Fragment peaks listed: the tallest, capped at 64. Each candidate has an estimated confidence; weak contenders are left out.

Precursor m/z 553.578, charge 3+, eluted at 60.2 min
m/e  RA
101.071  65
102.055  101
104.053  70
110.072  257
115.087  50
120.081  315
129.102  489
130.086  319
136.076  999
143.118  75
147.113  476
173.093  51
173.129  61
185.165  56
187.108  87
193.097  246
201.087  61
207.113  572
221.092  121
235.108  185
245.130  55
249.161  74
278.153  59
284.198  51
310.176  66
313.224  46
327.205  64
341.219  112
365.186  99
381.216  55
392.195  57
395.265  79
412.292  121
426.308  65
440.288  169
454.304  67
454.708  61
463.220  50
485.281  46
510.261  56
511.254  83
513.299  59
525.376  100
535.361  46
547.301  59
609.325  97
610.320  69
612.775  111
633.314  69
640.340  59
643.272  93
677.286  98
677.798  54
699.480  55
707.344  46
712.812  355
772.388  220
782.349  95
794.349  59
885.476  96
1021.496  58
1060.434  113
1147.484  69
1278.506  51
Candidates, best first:
1) AYAEFYRN[+0.9840]YDSMK - fairly high, 95%
PTMs: deamidation on N8; Theoretical neutral mass: 1657.7083 Da; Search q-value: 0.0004; Source protein: Cytochrome c oxidase subunit 6C (Cox6c, Q9CPQ1); Precursor neutral mass: 1657.712 Da
Explained peaks: 147.113 y1 +K | 278.153 y2 +M | 365.186 y3 +S | 643.272 y5 +YD | 612.775 y9 2+ | 677.286 y10 2+ +E | 712.812 y11 2+ +A | 794.349 y12 2+ +Y | 235.108 b2 +AY | 129.102 y1-H2O | 130.086 y1-NH3 | 1060.434 y8-NH3 | 207.113 a2 | 173.093 int(AE-CO) | 201.087 int(AE) | 102.055 immonium E | 104.053 immonium M | 120.081 immonium F | 136.076 immonium Y

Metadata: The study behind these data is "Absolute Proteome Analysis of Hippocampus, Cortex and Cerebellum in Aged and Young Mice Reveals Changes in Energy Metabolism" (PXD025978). The sample was sourced from Mus musculus. The sample: strain: C57BL/10J; extract: SDS lysate, MED FASP LysC and trypsin digest. The sample was digested using trypsin. These are HCD spectra acquired on Q Exactive HF.